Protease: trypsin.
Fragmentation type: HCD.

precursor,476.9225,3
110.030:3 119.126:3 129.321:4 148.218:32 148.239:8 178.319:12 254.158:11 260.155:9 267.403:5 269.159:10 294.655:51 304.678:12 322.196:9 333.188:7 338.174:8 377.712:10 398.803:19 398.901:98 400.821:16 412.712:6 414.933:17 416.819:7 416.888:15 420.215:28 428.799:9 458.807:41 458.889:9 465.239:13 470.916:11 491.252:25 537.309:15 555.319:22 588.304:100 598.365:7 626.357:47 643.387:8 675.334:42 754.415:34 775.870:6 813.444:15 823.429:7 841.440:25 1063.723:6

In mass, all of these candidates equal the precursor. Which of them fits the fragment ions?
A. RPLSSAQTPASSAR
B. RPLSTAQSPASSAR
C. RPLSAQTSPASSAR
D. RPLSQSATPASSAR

Answer: B

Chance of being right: 99%
Peak labels: {"333.188": "y3", "420.215": "y4", "491.252": "y5", "588.304": "y6", "294.655": "y6^2", "675.334": "y7", "338.174": "y7^2", "254.158": "b2", "555.319": "b5", "626.357": "b6", "754.415": "b7", "377.712": "b7^2", "841.440": "b8", "537.309": "b5-H2O", "269.159": "b5-H2O^2", "304.678": "b6-H2O^2", "823.429": "b8-H2O", "412.712": "b8-NH3^2", "598.365": "a6", "813.444": "a8", "470.916": "precursor-H2O^3"}